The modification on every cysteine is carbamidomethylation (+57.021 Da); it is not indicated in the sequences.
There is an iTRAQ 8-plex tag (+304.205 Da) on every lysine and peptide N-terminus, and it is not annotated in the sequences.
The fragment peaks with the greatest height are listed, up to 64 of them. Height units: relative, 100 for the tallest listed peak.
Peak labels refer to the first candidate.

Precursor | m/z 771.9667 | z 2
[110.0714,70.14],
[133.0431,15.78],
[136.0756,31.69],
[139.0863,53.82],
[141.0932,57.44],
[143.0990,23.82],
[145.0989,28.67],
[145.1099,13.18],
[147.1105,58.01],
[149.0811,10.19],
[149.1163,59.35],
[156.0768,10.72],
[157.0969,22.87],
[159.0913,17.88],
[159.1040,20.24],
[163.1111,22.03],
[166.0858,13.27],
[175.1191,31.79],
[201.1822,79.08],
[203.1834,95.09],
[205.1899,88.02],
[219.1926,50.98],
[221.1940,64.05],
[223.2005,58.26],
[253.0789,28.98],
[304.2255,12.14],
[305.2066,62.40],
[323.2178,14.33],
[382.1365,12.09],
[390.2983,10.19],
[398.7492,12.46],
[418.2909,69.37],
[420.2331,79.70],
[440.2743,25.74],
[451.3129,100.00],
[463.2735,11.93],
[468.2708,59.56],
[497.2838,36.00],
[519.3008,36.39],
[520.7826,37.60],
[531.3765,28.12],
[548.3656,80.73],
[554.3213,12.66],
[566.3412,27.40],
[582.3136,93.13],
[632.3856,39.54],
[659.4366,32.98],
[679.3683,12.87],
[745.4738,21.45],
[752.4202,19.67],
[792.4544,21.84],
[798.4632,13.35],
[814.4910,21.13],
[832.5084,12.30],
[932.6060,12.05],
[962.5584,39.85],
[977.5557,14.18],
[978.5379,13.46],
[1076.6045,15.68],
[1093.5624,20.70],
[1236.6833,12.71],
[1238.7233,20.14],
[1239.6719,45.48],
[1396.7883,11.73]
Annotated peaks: y1 451.31, y2 548.37, y4 798.46, b1 420.23, b2 519.30, b3 632.39, b4 745.47, b5 832.51, b5-18 814.49, b6-18 977.56, imm Y 136.08
Shortlist:
- DVLLSYPK (confidence 0.99)
Modified residues: only the fixed ones
Formula: C58[13C]14H119N15[15N]2O19
Precursor mass error: -5.8 ppm
Matched intensity: 20%
Backbone bonds with an ion: 7 of 7
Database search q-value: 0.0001
Specificity: one end was not made by the enzyme
Order taken from the database: none

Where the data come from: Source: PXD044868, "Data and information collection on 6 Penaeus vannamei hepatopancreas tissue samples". Source species: Penaeus vannamei. Sample conditions: material: hepatopancreas; treatment: white spot syndrome virus infection; time: 12 h post infection. Protease: trypsin. Source instrument: Q Exactive HF.